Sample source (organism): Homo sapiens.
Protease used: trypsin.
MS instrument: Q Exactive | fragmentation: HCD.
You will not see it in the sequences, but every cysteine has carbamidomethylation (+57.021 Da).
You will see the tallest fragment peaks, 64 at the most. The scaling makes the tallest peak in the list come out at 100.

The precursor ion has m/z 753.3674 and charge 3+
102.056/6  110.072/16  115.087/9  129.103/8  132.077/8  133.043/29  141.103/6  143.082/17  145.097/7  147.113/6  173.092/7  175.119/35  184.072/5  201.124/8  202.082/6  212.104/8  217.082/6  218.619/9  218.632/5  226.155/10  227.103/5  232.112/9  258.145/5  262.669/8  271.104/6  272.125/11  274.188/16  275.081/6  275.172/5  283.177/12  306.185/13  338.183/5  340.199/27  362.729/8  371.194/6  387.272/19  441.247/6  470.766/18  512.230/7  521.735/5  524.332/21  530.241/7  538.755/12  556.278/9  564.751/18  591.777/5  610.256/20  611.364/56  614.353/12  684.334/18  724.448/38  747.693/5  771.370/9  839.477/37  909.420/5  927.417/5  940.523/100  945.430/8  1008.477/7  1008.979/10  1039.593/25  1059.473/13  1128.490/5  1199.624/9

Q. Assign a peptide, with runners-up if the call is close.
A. K[GG]PTDGASSSNCVTDISHLVR, probability 99%

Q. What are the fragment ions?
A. 110.072 (imm(H)); 133.043 (imm(C(cam))); 175.119 (y1); 184.072 (int(SN-18)); 201.124 (int(VT)); 202.082 (int(SN)); 217.082 (int(TD)); 262.669 (y4^2+); 274.188 (y2); 275.081 (int(NC)); 306.185 (y5^2+); 338.183 (int(ISH)); 340.199 (b2); 362.729 (y6^2+); 387.272 (y3); 441.247 (b3); 470.766 (y8^2+); 524.332 (y4); 530.241 (b10^2+); 556.278 (b4); 610.256 (b11^2+); 611.364 (y5); 684.334 (b6); 724.448 (y6); 747.693 (precursor-17^3+); 771.370 (b7); 839.477 (y7); 909.420 (y17^2+); 927.417 (b9-18); 940.523 (y8); 945.430 (b9); 1008.477 (y19^2+); 1008.979 (y19^2+ isotope); 1039.593 (y9); 1059.473 (b10); 1199.624 (y10)

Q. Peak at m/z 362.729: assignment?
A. m/z 362.729 represents y6^2+, namely the last 6 residues (ISHLVR), charge 2+.

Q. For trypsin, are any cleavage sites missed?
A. Count: 0.

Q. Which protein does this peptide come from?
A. Nuclear autoantigenic sperm protein (NASP, P49321), residues 698 to 717.

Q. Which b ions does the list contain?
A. b2, b3, b4, b6, b7, b9, b10 and b11.